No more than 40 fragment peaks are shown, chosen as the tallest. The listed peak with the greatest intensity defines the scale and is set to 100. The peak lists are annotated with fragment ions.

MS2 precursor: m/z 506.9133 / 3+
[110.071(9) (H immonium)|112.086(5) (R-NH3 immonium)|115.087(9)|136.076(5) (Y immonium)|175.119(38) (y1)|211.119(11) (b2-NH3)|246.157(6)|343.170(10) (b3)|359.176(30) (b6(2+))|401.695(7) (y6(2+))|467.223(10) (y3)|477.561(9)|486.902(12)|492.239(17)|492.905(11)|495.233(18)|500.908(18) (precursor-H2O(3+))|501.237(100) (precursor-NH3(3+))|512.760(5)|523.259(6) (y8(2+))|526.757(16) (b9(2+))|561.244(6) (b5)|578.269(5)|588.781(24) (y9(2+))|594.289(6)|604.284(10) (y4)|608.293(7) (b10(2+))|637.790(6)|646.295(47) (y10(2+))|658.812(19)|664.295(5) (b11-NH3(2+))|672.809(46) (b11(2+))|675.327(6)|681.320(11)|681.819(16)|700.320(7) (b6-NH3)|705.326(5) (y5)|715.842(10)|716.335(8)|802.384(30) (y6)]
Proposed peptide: ARDMSRPTHYER
Match confidence: secure, 99%
Mods: none; Formula: C62H99N23O20S; Monoisotopic mass: 1517.7157 Da; Explained intensity: 72%; Backbone bonds with an ion: 10 of 11; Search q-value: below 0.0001; From protein: beta-galactosidase (Amuc_0824, B2UQC2); Species: Akkermansia muciniphila; Precursor neutral mass: 1517.718 Da

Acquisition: Sample source (organism): Akkermansia muciniphila ATCC BAA-835. The sample: strain: MucT (ATCC BAA-835); material: cells; medium: basal medium; treatment: vehicle control; time: 21 h. Proteins were digested with trypsin. Fragment spectra were generated by HCD and measured on Orbitrap Exploris 480.